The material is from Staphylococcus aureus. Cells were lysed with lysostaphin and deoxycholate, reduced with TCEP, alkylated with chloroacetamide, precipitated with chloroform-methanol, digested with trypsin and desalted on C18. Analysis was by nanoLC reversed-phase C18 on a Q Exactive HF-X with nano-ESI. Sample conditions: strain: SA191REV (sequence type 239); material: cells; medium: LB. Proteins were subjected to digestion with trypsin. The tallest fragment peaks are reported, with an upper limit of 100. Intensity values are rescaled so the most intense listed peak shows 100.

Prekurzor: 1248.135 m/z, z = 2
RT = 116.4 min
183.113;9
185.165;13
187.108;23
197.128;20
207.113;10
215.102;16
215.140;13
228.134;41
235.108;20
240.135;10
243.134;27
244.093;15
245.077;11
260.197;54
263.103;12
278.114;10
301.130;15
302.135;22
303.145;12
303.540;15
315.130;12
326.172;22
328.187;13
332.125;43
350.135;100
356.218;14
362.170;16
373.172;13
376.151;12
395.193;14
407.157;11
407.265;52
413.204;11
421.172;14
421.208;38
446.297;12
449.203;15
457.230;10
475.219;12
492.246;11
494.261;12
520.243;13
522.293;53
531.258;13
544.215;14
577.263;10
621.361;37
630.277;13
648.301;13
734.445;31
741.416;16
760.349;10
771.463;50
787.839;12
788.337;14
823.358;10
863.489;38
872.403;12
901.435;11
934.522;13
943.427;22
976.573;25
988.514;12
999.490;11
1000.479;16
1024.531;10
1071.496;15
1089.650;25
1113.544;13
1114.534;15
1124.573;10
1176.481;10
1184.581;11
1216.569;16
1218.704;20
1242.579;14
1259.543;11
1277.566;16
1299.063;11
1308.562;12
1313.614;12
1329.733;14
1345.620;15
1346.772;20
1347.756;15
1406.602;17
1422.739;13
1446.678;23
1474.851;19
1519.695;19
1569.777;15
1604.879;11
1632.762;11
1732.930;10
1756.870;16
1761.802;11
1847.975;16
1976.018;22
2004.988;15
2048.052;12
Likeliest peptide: FSDVAGADEEKQELIEIVDFLK
P(correct): 0.99
Elemental formula: C112H175N25O39 | Intensity explained: 60% | Cleavages seen: 18 of 21 | Observed mass: 2494.255 Da | Residues the ladder does not order: F1-S2, L21-K22
Interpreted peaks: y2 260.197 | y3 407.265 | y4 522.293 | y5 621.361 | y6 734.445 | y7 863.489 | y8 976.573 | y9 1089.650 | y10 1218.704 | y11 1346.772 | y12 1474.851 | y14 1732.930 | y15 1847.975 | y17 1976.018 | y17^2+ 988.514 | b2 235.108 | b3 350.135 | b4 449.203 | b5 520.243 | b6 577.263 | b7 648.301 | b12 1277.566 | b13 1406.602 | b14 1519.695 | b14^2+ 760.349 | b15 1632.762 | b16 1761.802 | y11-NH3 1329.733 | b3-H2O 332.125 | b12-H2O 1259.543 | b16-H2O^2+ 872.403 | a2 207.113 | a4 421.208 | a5 492.246 | int(DV-CO) 187.108 | int(DV) 215.102 | int(EL-CO) 215.140 | int(VAG) 228.134 | int(EL) 243.134 | int(GAD) 244.093 | int(DE) 245.077 | int(DF) 263.103 | int(SDV) 302.135 | int(AGAD) 315.130 | int(IVD) 328.187 | int(ELI) 356.218 | int(VDF) 362.170 | int(SDVA) 373.172 | int(EIVD) 457.230